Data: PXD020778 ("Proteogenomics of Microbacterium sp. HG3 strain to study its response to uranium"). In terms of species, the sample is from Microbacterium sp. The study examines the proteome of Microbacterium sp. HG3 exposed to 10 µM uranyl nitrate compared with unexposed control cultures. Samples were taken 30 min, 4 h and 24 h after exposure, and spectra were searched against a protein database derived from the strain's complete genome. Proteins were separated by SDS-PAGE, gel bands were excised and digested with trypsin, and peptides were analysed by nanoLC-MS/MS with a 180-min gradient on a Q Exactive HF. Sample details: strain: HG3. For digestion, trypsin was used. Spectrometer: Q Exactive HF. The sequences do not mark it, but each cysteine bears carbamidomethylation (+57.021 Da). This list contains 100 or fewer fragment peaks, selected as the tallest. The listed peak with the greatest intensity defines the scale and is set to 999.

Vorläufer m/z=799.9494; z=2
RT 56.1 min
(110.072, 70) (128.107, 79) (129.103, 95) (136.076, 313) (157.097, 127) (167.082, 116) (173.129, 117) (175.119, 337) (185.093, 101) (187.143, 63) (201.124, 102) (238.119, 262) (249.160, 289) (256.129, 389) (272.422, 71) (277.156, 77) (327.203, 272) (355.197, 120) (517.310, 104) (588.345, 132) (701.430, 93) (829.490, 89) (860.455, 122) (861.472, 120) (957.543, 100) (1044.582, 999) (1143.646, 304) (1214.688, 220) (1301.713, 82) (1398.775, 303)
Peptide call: VTPSAVSQQLATLQR
Estimated probability: 99%
Other candidates: none found
Elemental formula: C68H119N21O23
Bonds covered: 11 of 14
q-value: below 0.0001
Measured neutral mass: 1597.884 Da
Stretches of unproven order: V1-T2, T12-Q14
What each peak is: y1 +R (175.119); y4 +TLQ (517.310); y5 +A (588.345); y6 +L (701.430); y7 +Q (829.490); y8 +Q (957.543); y9 +S (1044.582); y10 +V (1143.646); y11 +A (1214.688); y12 +S (1301.713); y13 +P (1398.775); b2 +VT (201.124); a2 (173.129); int PS-CO (157.097); int PS-H2O (167.082); int PS (185.093); int PSA-H2O (238.119); int PSA (256.129); int PSAV (355.197)